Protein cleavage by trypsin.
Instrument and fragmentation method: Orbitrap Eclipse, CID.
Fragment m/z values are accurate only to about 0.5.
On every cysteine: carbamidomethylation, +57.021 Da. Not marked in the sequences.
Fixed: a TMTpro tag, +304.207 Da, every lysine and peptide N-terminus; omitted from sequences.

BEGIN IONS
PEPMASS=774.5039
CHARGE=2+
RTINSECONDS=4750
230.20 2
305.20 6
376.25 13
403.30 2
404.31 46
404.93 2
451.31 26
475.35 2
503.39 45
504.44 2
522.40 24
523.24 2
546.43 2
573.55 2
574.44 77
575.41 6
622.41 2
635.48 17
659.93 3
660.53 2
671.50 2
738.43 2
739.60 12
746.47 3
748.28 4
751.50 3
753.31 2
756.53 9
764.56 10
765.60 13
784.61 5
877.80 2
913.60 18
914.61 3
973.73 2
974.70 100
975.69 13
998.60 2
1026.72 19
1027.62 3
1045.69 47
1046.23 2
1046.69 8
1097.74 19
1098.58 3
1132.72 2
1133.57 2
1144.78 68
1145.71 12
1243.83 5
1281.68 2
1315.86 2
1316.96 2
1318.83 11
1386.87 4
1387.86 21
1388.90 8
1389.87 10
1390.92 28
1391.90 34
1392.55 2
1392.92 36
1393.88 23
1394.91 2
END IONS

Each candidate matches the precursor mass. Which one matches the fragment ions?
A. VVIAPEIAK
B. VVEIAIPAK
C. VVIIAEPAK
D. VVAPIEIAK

Pick D, VVAPIEIAK. A count of matched b and y ions gives 13 for A, 9 for B, 10 for C and 16 for D.

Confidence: 99%
Identified fragments:
- y6, 974.70
- b3, 574.44
- y8, 1144.78
- y7, 1045.69
- b1, 404.31
- b2, 503.39
- y1, 451.31
- y2, 522.40
- b7, 1026.72
- b8, 1097.74
- b6, 913.60
- y3, 635.48
- y6 iso1, 975.69
- a1, 376.25
- precursor-H2O++, 765.60
- y8 iso1, 1145.71
- y4, 764.56
- a5, 756.53
- b3 iso1, 575.41
- b5, 784.61
- b6 iso1, 914.61
- y4-H2O, 746.47
- b8 iso1, 1098.58
- a3, 546.43
- b4, 671.50
- a2, 475.35
- y2 iso1, 523.24